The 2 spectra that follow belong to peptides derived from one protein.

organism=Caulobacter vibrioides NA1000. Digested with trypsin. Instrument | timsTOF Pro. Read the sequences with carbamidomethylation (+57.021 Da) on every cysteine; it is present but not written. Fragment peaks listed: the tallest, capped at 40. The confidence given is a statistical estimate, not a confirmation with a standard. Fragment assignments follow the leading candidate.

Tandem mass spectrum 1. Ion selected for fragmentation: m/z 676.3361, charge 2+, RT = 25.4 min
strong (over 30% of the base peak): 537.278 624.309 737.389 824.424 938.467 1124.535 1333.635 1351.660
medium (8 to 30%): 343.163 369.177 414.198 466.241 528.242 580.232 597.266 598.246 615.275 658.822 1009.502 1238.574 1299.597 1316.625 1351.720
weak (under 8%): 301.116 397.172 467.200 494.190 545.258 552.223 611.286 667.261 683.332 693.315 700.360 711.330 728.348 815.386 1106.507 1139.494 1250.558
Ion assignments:
mz,ion
624.309,y6
1351.660,p
824.424,y8
737.389,y7
938.467,y9
1124.535,y11
537.278,y5
343.163,b3
466.241,y4
1238.574,y12
615.275,b6
414.198,b4
1009.502,y10
598.246,b6-NH3
528.242,b5
597.266,b6-H2O
815.386,b8
397.172,b4-NH3
301.116,internal NDA
611.286,y12-NH3 2+
711.330,b7-NH3
700.360,a7
728.348,b7
1106.507,y11-H2O
Call: LNDANSLSAGFSR
Match confidence: very high, 99%
Could also be: none in contention

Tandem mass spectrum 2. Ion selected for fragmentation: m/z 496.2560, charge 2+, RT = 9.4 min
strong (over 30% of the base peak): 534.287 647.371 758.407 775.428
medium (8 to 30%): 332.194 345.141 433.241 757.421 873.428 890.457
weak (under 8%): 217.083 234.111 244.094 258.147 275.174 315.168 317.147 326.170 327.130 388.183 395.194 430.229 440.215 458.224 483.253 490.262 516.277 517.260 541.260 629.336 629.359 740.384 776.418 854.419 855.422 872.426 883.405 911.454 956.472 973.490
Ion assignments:
mz,ion
534.287,y5
647.371,y6
775.428,y7
758.407,y7-NH3
433.241,y4
345.141,b3
757.421,y7-H2O
890.457,y8
332.194,y3
873.428,y8-NH3
517.260,y5-NH3
458.224,b4
327.130,b3-H2O
244.094,internal DQ
430.229,a4
388.183,internal TTGQ
275.174,y2
315.168,y3-NH3
217.083,b2
516.277,y5-H2O
317.147,a3
629.359,y6-H2O
440.215,b4-H2O
541.260,b5-H2O
258.147,y2-NH3
Call: TDQITTGQK
Match confidence: very high, 99%
Could also be: none in contention

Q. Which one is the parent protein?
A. TonB-dependent receptor (CCNA_00858, A0A0H3C6P3).

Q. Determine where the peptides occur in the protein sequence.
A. TDQITTGQK (454-462), LNDANSLSAGFSR (480-492).

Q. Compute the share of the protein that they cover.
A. The coverage comes to 22 of 737 residues, or 3%.